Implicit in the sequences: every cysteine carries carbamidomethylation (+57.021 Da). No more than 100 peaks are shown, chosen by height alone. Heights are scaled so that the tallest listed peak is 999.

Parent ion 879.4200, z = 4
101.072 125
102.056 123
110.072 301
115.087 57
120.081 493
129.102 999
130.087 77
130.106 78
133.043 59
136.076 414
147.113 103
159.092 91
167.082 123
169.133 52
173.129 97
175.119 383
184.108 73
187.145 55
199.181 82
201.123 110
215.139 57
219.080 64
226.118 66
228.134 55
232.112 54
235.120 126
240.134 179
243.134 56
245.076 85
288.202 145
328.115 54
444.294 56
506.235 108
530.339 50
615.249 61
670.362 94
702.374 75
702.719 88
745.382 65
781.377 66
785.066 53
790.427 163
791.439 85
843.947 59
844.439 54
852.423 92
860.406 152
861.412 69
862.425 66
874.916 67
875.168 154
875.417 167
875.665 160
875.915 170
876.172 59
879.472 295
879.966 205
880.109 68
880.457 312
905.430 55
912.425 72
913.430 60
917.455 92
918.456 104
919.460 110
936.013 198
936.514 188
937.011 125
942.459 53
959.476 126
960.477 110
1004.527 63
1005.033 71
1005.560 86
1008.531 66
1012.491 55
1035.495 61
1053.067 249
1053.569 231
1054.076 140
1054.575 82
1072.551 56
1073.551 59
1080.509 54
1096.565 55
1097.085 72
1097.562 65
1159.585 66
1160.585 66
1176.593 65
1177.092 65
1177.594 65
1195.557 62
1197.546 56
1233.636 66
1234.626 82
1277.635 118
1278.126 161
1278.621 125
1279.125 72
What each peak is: a1 at 101.072, imm E at 102.056, imm H at 110.072, imm C(cam) at 133.043, y1 at 175.119, a2 at 232.112, y2 at 288.202, y4 at 530.339, b5-NH3 at 615.249, y18³⁺ at 702.374, y6 at 790.427, y14²⁺ at 843.947, precursor-H2O⁴⁺ at 874.916, precursor-NH3⁴⁺ at 875.168, precursor-NH3⁴⁺ M+1 at 875.417, precursor-NH3⁴⁺ M+2 at 875.665, precursor-NH3⁴⁺ M+3 at 875.915, y7 at 905.430, y16²⁺ at 936.013, y16²⁺ M+1 at 936.514, y16²⁺ M+2 at 937.011, y17²⁺ at 1004.527, y17²⁺ M+1 at 1005.033, y18²⁺ at 1053.067, y18²⁺ M+1 at 1053.569, y18²⁺ M+2 at 1054.076, y18²⁺ M+3 at 1054.575, y19²⁺ at 1096.565, y20²⁺ at 1176.593, y20²⁺ M+1 at 1177.092, y20²⁺ M+2 at 1177.594, y22²⁺ at 1277.635, y22²⁺ M+1 at 1278.126, y22²⁺ M+2 at 1278.621, y22²⁺ M+3 at 1279.125
Possible peptides: {"QMEKDETVSDCSPHIANIGRLVEDMENKIR": "90%"}
Modifications: only the fixed ones
Elemental formula: C144H240N44O52S3
Source protein: F-actin-capping protein subunit beta (CAPZB, P47756)
Species: Homo sapiens

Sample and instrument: The analysed material came from Homo sapiens. Sample details: material: peripheral blood mononuclear cells; treatment: inflammatory stimulation plus dexamethasone; extract: nuclear proteins; method: Q Exactive LC-MS/MS. Enzyme: trypsin. Fragmentation technique: HCD.